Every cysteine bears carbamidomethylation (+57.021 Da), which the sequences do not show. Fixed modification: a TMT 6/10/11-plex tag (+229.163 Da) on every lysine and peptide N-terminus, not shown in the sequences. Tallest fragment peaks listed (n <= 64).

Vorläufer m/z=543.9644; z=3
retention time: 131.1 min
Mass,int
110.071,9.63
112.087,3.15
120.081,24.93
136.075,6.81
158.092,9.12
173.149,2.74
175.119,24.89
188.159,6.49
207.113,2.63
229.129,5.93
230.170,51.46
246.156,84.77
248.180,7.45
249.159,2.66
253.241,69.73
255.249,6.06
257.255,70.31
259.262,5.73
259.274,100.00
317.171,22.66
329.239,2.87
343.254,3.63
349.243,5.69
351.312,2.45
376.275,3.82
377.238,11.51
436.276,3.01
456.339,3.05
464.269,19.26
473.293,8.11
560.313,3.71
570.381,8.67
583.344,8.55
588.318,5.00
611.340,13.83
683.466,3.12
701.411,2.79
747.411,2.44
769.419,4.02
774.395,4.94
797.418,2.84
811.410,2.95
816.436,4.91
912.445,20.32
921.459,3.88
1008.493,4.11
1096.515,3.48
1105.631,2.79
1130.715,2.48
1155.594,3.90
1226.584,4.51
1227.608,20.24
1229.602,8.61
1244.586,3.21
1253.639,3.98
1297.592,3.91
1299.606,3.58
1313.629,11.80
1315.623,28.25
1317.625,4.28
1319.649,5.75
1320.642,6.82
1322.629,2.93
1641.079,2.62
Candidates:
#1 FSFWDKDAR [confident]
PTMs: only the fixed ones; Formula: C71[13C]8H114N16[15N]2O19; Monoisotopic mass: 1628.8717 Da; Cleavages seen: 7 of 8; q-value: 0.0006; Neutral mass: 1628.871 Da; Residues whose order the peaks leave open: K6-D7
Annotation: 246.16 [y2], 230.17 [intact tag], 120.08 [immonium F], 175.12 [y1], 912.45 [b5], 464.27 [b2], 611.34 [b3], 377.24 [b1], 158.09 [y1-17], 583.34 [a3], 229.13 [y2-17], 349.24 [a1], 588.32 [int. DKD], 774.40 [int. WDKD], 816.44 [y5-17], 769.42 [a4], 1253.64 [y8], 112.09 [immonium R-17], 436.28 [a2], 797.42 [b4], 701.41 [y4-17]

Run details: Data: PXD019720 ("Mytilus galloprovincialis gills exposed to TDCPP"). The analysed material came from Mytilus galloprovincialis. The sample: run type: fraction series; material: gills; mixed conditions: control, solvent control (acetone) and TDCPP 10 µg/L at 7 and 28 days; extract: high pH reversed-phase peptide fraction; fraction: fraction 7. The protease used was trypsin. The instrument used was LTQ Orbitrap Elite.